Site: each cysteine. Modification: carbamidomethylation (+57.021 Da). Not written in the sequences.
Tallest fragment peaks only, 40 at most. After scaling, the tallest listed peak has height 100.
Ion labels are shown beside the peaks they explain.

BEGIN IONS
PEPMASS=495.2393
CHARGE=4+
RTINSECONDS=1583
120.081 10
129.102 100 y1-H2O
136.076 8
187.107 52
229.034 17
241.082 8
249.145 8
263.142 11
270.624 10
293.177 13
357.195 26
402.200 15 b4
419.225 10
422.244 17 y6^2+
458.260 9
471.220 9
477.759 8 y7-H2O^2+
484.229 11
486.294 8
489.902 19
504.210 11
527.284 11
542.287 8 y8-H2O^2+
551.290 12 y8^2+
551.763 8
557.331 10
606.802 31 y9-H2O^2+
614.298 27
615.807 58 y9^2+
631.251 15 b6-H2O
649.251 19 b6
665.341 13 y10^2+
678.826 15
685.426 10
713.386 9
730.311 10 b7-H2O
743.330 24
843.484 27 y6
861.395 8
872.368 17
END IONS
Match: KSADCSVEEEPWKREK, probability 0.90
Formula: C83H132N24O30S | Calculated monoisotopic mass: 1976.9262 Da | Error: +1.0 ppm | Share of listed intensity explained: 47% | From protein: Excitatory amino acid transporter 2 (SLC1A2, P43004) | Location: 559-574 | Taxon: Homo sapiens | Measured neutral mass: 1976.928 Da

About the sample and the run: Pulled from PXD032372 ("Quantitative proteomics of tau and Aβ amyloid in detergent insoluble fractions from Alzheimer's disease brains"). Origin (species): Homo sapiens. Digested with Lys-N. MS2 spectra: HCD, acquired on Orbitrap Eclipse.